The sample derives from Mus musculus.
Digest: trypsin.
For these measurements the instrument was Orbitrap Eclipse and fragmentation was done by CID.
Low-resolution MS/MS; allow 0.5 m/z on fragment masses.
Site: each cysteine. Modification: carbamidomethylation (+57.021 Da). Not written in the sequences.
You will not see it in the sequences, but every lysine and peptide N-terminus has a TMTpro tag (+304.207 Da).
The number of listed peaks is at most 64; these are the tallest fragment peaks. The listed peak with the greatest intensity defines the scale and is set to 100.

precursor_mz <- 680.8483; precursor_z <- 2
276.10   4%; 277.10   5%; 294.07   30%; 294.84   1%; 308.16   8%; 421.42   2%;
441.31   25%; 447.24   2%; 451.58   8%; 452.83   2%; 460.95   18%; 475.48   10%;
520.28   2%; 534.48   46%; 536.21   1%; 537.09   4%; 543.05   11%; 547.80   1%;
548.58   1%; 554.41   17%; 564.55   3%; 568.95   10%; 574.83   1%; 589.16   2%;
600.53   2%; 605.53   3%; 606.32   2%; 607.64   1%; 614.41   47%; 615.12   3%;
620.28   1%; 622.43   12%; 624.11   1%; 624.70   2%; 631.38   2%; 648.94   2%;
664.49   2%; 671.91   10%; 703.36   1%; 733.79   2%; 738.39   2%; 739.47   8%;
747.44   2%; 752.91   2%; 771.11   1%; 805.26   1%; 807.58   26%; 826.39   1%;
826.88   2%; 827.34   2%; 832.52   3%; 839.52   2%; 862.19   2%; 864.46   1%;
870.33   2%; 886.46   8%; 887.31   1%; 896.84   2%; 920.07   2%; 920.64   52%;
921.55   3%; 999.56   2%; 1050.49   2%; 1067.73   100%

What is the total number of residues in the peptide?
Number of residues: 9.

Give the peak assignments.
y(2)+	294.07
y(3)+	441.31
y(4)+	554.41
y(6)+	739.47
y(7)+	886.46
y(8)+	999.56
b(2)+	475.48
b(3)+	622.43
b(5)+	807.58
b(6)+	920.64
b(7)+	1067.73
y(2)-H2O+	276.10
y(2)-NH3+	277.10
parent-H2O++	671.91
y(7)+ M+1	887.31
b(6)+ M+1	921.55

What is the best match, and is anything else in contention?
* GLFGQLFCD (0.99)